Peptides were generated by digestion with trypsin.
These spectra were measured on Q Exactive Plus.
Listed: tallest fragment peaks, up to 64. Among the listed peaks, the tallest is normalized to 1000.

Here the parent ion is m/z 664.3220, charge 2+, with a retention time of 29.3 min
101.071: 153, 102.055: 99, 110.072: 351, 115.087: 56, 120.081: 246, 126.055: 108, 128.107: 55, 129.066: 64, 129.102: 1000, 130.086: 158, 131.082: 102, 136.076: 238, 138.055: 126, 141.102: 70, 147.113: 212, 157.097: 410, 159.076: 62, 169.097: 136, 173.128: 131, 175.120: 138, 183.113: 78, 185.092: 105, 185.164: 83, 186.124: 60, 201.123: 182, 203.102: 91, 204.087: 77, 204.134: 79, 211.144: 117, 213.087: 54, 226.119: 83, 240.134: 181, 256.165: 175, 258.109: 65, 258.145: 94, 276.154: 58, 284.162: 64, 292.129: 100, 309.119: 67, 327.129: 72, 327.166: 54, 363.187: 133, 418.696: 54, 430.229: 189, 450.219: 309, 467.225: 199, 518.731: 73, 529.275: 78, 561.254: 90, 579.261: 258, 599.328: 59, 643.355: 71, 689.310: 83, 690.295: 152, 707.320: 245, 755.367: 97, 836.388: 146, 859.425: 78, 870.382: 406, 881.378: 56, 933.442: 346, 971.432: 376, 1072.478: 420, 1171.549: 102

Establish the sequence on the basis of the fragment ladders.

With m/z 664.3220 and charge 2+, the precursor has a neutral mass of 1326.629 Da.

y ions in order from the C-terminus, measured from water plus a proton (19.018):
y1 147.113: +128.095 = K
y2 276.154: +129.041 = E
y3 363.187: +87.033 = S
y4 450.219: +87.032 = S
y5 579.261: +129.042 = E
y6 707.320: +128.059 = Q
y7 870.382: +163.062 = Y
y8 971.432: +101.050 = T
y9 1072.478: +101.046 = T
y10 1171.549: +99.071 = V
Taking the last y ion from MH+ leaves 156.09 = a gap consistent with R, or G + V

The b series goes from the N-terminus, and its starting value is a proton (1.007):
b? 157.097: +156.090 = a gap consistent with R, or G + V
b? 256.165: +99.068 = V

That gives <gap 156.090>VTTYQESSEK; these steps do not settle the rest.

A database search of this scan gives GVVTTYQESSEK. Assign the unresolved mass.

- GV: calculated 156.090, observed 156.090
Whole peptide: calculated 1326.630 Da, measured 1326.629.

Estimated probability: 0.99
Explained peaks: 129.10: a2, 1072.48: y9, 157.10: b2, 870.38: y7, 971.43: y8, 450.22: y4, 579.26: y5, 707.32: y6, 136.08: immonium Y, 147.11: y1, 201.12: internal VT, 256.17: b3, 130.09: y1-NH3, 101.07: immonium Q, 690.30: y6-NH3, 363.19: y3, 173.13: internal VT-CO, 185.09: internal TT-H2O, 1171.55: y10, 292.13: internal YQ, 102.06: immonium E, 258.15: y2-H2O, 203.10: internal TT, 561.25: y5-H2O, 689.31: y6-H2O, 183.11: internal VT-H2O, 258.11: internal QE, 276.15: y2